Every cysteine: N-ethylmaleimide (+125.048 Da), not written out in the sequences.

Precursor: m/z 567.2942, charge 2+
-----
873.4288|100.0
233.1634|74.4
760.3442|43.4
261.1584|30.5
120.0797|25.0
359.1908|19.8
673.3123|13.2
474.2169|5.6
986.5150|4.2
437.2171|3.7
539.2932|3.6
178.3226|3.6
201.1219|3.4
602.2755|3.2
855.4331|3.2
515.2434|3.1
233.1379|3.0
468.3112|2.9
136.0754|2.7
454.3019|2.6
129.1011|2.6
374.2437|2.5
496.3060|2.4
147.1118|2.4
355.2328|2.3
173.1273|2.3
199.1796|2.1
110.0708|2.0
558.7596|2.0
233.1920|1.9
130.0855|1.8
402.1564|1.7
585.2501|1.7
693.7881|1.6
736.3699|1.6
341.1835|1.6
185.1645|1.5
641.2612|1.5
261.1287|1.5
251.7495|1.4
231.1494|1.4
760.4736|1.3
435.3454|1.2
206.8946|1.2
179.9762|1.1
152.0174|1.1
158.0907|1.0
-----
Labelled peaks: 147.11: y1, 359.19: y3, 474.22: y4, 602.28: y5, 673.31: y6, 760.34: y7, 873.43: y8, 437.22: y8^2, 986.52: y9, 261.16: b2, 374.24: b3, 129.10: y1-18, 130.09: y1-17, 341.18: y3-18, 585.25: y5-17, 233.16: a2, 173.13: internal-LS-28, 201.12: internal-LS, 120.08: F immonium
Call: FILSAQDPDK [firm, 99%]
Modifications: none
Formula: C51H80N12O17
Calculated monoisotopic mass: 1132.5764 Da
Explained intensity: 86%
Bonds covered: 8 of 9
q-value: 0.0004
Precursor neutral mass: 1132.574 Da
Order not fixed by the main ion series: P8-D9

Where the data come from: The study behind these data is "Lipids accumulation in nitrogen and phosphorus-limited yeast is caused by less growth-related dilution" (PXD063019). The study's record names Yarrowia lipolytica and Rhodotorula toruloides. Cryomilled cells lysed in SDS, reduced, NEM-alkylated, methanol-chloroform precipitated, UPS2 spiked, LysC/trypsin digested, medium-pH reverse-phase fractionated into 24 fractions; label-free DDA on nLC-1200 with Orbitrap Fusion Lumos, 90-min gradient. Conditions of this sample: strain: IFO0880; material: cells; method: label-free data-dependent acquisition, Orbitrap Fusion Lumos. Digestion protease: trypsin. Peptide fragmentation: HCD.